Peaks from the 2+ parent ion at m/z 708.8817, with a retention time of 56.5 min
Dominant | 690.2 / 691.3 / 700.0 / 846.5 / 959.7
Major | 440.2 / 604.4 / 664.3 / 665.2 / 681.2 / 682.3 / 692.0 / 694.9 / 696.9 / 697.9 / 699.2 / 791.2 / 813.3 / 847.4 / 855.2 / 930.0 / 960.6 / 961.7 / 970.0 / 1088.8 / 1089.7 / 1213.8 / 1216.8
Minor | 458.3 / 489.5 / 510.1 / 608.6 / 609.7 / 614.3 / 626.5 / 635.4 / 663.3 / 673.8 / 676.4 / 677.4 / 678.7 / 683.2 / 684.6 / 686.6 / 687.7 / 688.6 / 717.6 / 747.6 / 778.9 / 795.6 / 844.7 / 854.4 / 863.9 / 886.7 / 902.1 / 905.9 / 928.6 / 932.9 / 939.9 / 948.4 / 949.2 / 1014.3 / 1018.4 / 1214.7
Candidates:
1. SLGAELELDSVVGK, 0.99
Mods: none | Calculated monoisotopic mass: 1415.7508 Da | Precursor mass error: -1.4 ppm | Explained intensity: 32% | Backbone bonds with an ion: 8 of 13 | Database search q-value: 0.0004 | Observed mass: 1415.749 Da | Order taken from the database: S1-L2, G3-A4, S10-V12, G13-K14
Matched peaks:
y(5) 489.5
y(6) 604.4
y(7) 717.6
y(8) 846.5
y(9) 959.7
y(10) 1088.8
y(12) 1216.8
b(5) 458.3
b(8) 813.3
b(9) 928.6
b(12) 1213.8
b(5)-H2O 440.2
b(8)-H2O 795.6
precursor-H2O^2 700.0
y(8) 13C 847.4
y(9) 13C 960.6
y(10) 13C 1089.7
b(12) 13C 1214.7

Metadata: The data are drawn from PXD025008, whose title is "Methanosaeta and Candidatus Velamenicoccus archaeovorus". Experimental condition: run type: fraction series; organism: Methanosaeta and Candidatus Velamenicoccus archaeovorus (enrichment culture); material: cells; medium: methanogenic medium with limonene as carbon source; fraction: gel slice 01. Digestion of the proteins employed trypsin. Fragmentation: CID; instrument: LTQ Orbitrap Velos. The fragment scans are low resolution (about ±0.5 m/z).